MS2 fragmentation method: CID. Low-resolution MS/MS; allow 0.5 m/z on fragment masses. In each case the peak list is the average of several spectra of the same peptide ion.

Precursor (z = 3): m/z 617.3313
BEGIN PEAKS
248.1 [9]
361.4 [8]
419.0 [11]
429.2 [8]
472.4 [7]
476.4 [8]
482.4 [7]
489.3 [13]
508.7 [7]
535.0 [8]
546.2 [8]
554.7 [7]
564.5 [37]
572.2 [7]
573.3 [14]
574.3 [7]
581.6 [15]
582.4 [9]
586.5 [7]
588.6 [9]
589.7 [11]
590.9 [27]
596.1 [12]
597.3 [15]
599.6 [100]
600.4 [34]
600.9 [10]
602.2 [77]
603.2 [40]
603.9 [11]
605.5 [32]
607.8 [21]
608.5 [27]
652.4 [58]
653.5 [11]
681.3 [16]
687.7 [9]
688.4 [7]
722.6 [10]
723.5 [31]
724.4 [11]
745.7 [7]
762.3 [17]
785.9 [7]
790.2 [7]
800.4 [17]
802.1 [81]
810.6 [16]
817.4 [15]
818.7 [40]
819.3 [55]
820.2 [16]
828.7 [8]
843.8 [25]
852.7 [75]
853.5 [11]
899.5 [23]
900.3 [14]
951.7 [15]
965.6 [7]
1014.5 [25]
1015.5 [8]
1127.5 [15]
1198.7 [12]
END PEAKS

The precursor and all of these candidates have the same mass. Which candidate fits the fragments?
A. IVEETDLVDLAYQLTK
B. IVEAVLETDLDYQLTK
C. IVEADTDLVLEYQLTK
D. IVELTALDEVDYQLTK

Select A (IVEETDLVDLAYQLTK).

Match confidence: 99%
Labelled peaks: 248.1: y(2) | 361.4: y(3) | 419.0: y(7)++ | 472.4: y(4)-NH3 | 476.4: y(8)++ | 489.3: y(4) | 564.5: b(10)++ | 572.2: b(5) | 590.9: b(11)-H2O++ | 599.6: b(11)++ | 652.4: y(5) | 653.5: y(5) M+1 | 681.3: b(12)++ or y(12)-H2O++ | 723.5: y(6) | 724.4: y(6) M+1 | 800.4: b(7) | 802.1: b(14)++ | 810.6: y(14)-H2O++ | 819.3: y(14)++ | 852.7: b(15)++ | 899.5: b(8) | 1014.5: b(9) | 1015.5: b(9) M+1 | 1127.5: b(10) | 1198.7: b(11)